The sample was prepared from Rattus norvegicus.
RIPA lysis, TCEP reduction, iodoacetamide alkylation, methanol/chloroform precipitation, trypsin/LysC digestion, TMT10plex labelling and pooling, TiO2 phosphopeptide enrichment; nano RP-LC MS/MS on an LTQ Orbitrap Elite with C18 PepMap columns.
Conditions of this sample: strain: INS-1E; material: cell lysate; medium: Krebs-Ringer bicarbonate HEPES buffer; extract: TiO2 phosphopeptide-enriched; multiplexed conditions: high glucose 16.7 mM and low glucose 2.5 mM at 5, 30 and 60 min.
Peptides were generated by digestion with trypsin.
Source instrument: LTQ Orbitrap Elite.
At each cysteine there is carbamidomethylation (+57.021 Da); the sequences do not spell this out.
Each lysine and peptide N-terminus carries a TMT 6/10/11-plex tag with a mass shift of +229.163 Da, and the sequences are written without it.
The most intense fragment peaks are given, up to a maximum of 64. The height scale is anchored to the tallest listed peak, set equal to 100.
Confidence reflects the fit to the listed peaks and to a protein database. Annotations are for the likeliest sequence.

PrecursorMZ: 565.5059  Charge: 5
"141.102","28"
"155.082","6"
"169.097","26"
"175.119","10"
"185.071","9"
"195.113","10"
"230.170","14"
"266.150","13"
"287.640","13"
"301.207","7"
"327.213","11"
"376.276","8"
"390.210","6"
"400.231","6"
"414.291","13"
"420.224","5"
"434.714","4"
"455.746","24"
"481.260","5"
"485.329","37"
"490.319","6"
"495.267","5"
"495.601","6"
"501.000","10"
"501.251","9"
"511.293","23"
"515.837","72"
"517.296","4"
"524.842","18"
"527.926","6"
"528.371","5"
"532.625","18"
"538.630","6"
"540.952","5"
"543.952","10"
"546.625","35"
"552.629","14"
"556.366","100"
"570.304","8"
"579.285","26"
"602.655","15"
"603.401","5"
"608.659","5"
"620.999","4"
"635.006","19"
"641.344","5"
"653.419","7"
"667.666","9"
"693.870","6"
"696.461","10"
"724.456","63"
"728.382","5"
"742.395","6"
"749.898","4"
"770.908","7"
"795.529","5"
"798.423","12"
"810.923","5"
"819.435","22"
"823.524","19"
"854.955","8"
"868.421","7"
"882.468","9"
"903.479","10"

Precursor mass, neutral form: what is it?
First m/z − 1.00728, then × 5: 2822.493 Da.

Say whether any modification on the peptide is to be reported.
Yes, as follows: phosphorylation on S18.

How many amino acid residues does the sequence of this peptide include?
25 residues.

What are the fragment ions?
[(141.102, "int(AP-CO)"), (155.082, "int(PG)"), (169.097, "int(AP)"), (175.119, "y1"), (195.113, "int(PP)"), (230.170, "cleaved tag"), (266.150, "int(PPA)"), (301.207, "b1"), (400.231, "y3"), (414.291, "b2"), (420.224, "int(PPAPG)"), (455.746, "y7 2+"), (485.329, "b3"), (527.926, "y13 3+"), (528.371, "a4"), (556.366, "b4"), (579.285, "y15 3+"), (653.419, "b5"), (667.666, "y18 3+"), (693.870, "y12-H3PO4 2+"), (696.461, "a6"), (724.456, "b6"), (742.395, "y13-H3PO4 2+"), (770.908, "y14-H3PO4 2+"), (795.529, "a7"), (819.435, "y15-H3PO4 2+"), (823.524, "b7"), (854.955, "y16-H3PO4 2+"), (868.421, "y15 2+"), (903.479, "y17-H3PO4 2+")]

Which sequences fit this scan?
ALAAPAVPPAPGPPGPRS[Phospho]PQREPQR - 99%

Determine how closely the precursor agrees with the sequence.
m/z (calc) = 565.5054; error = +0.8 ppm.